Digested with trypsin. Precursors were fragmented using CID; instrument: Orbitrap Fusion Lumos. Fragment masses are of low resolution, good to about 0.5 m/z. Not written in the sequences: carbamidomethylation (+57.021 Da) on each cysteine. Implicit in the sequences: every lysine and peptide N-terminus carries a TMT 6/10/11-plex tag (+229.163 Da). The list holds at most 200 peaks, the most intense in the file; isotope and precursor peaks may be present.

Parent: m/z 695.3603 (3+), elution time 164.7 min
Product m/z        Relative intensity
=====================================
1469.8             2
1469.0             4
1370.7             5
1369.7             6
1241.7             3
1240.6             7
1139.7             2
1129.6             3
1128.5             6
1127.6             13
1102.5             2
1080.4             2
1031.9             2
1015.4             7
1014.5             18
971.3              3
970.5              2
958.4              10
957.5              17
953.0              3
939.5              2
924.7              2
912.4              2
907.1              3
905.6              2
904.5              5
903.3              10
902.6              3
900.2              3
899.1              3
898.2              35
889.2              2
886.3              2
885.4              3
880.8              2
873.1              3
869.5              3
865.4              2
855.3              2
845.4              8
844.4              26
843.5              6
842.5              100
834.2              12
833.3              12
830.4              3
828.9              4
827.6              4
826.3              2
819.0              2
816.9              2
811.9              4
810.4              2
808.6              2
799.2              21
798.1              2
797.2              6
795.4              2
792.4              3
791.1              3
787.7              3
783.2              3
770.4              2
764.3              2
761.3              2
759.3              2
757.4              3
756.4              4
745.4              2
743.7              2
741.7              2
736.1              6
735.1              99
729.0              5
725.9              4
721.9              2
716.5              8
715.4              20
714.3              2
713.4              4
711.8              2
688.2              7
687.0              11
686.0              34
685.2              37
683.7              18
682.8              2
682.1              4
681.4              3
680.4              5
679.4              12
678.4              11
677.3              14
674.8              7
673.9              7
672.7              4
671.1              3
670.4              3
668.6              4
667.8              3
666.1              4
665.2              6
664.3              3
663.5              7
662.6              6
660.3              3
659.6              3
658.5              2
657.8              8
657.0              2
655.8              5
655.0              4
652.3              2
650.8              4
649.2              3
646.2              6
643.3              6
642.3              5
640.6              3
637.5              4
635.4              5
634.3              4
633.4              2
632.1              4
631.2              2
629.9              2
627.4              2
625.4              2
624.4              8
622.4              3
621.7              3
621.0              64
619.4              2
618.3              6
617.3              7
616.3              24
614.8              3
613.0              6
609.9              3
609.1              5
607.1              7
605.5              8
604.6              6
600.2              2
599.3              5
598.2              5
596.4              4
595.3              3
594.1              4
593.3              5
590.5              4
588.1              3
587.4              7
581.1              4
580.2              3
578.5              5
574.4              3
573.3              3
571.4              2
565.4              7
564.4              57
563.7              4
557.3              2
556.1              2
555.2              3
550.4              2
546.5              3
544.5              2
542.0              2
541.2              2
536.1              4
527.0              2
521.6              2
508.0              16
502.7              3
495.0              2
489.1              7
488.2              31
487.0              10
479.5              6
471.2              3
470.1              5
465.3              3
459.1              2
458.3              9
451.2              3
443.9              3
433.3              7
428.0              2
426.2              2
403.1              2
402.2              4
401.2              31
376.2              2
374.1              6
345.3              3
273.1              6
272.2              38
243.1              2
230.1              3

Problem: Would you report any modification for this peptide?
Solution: No, none to report.

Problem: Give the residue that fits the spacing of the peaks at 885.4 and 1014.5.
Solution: The observed gap, 129.1, agrees with the residue mass of glutamate (E), 129.0.

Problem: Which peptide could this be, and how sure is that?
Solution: DLPSAGDEILEVQSEPR (99%)

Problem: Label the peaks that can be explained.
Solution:
  272.2 y2
  401.2 y3
  488.2 y4
  616.3 y5
  715.4 y6
  844.4 y7
  957.5 y8
  657.8 y11++
  458.3 b2
  642.3 b4
  713.4 b5
  885.4 b7
  1014.5 b8
  508.0 b8++
  1127.6 b9
  564.4 b9++
  1240.6 b10
  621.0 b10++
  1369.7 b11
  685.2 b11++
  735.1 b12++
  799.2 b13++
  842.5 b14++
  677.3 y12-H2O++
  624.4 b4-H2O
  898.2 b15-H2O++
  402.2 y3 isotope
  459.1 b2 isotope
  489.1 y4 isotope
  617.3 y5 isotope
  625.4 b4-H2O isotope
  714.3 b5 isotope
  716.5 y6 isotope
  845.4 y7 isotope
  886.3 b7 isotope
  958.4 y8 isotope
  1015.4 b8 isotope
  1128.5 b9 isotope
  1241.7 b10 isotope
  1370.7 b11 isotope

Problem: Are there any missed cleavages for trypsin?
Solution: Zero missed sites.

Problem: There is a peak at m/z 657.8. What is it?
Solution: m/z 657.8, ion y11++, the last 11 residues (DEILEVQSEPR), charge 2+.

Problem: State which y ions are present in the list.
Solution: y2, y3, y4, y5, y6, y7, y8 and y11.